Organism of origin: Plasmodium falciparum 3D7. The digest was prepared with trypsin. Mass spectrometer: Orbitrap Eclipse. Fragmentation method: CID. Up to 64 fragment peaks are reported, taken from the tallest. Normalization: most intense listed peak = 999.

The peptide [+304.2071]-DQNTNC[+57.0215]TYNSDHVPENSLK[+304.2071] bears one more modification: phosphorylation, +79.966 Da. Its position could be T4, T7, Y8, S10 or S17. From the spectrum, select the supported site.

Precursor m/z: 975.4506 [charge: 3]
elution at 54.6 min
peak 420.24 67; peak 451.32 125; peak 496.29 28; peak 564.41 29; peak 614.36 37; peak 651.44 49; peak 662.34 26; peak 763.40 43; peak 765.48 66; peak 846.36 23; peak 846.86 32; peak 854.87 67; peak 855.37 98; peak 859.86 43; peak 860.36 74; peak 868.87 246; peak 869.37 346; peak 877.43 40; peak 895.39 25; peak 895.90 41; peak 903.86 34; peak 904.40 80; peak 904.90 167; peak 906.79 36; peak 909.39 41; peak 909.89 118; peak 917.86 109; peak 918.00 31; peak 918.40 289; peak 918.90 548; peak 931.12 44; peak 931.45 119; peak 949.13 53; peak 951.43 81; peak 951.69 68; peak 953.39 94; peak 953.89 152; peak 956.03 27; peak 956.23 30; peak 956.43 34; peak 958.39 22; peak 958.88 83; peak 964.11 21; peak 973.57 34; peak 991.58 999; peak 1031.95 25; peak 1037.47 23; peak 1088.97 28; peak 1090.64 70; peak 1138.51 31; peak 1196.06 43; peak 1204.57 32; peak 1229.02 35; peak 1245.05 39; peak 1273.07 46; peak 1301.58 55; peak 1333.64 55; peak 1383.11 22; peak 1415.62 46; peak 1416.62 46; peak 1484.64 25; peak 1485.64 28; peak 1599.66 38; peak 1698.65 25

The ion evidence from b8 at 1301.58 and b9 at 1415.62 matches a modified S10 and not a modification on Y8. Take b7 at 1138.51, b8 at 1301.58 and b9 at 1415.62: this evidence fits S10 and not T7. The ions b5 at 877.43, b8 at 1301.58 and b9 at 1415.62 fit S10 and not T4. The site of modification is S10; the peptide is [+304.2071]-DQNTNC[+57.0215]TYNS[+79.9663]DHVPENSLK[+304.2071].

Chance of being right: 99%
Annotation: 420.24 -> b1, 451.32 -> y1, 496.29 -> y6++, 564.41 -> y2, 614.36 -> y8++, 651.44 -> y3, 662.34 -> b3, 763.40 -> b4, 765.48 -> y4, 868.87 -> b12-H3PO4++, 869.37 -> b12-H3PO4++ isotope, 877.43 -> b5, 917.86 -> b12++, 918.40 -> b13-H3PO4++, 918.90 -> b13-H3PO4++ isotope, 958.39 -> b13-H2O++, 958.88 -> b13-NH3++, 973.57 -> y6-H2O, 991.58 -> y6, 1037.47 -> b6, 1090.64 -> y7, 1138.51 -> b7, 1229.02 -> b18-NH3++, 1301.58 -> b8, 1415.62 -> b9, 1416.62 -> b9 isotope, 1484.64 -> b10-H3PO4, 1485.64 -> b10-H3PO4 isotope, 1599.66 -> b11-H3PO4